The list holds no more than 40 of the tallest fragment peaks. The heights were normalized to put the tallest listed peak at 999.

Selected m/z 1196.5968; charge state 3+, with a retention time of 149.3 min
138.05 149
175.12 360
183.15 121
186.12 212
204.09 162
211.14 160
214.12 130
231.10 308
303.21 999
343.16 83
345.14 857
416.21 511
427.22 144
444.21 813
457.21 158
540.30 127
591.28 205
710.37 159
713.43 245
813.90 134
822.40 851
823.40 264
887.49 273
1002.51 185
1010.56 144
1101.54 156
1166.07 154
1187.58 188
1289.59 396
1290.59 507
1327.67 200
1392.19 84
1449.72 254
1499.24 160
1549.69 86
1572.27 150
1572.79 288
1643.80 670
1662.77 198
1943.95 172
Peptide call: TENVFVDEPLIHATTYIPLMDNADSSPVVDKR isolated at M+1 90%
Modified residues: none
Bonds covered: 10 of 31
Taxon: Homo sapiens
Peak assignments: y2+ at 303.21 | b3+ at 345.14 | y15++ at 822.40 | b4+ at 444.21 | y15+ at 1643.80 | a4+ at 416.21 | y1+ at 175.12 | b2+ at 231.10 | y8+ at 887.49 | y6+ at 713.43 | int NV-CO at 186.12 | b5+ at 591.28 | y9+ at 1002.51 | int PL at 211.14 | int PLMD at 457.21 | y15-NH3++ at 813.90 | int NV at 214.12 | int PL-CO at 183.15 | int ENV at 343.16

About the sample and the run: Sample: Homo sapiens. The study tests whether neural progenitor cells derived from patient induced pluripotent stem cells model a homoplasmic MT-ATP6 mitochondrial DNA mutation, and uses them for phenotype-based drug screening. The proteomics runs profile seven cell samples, each measured as a single unfractionated run and as strong cation exchange fractions. Proteins were digested with trypsin. Fragment ions were generated by HCD.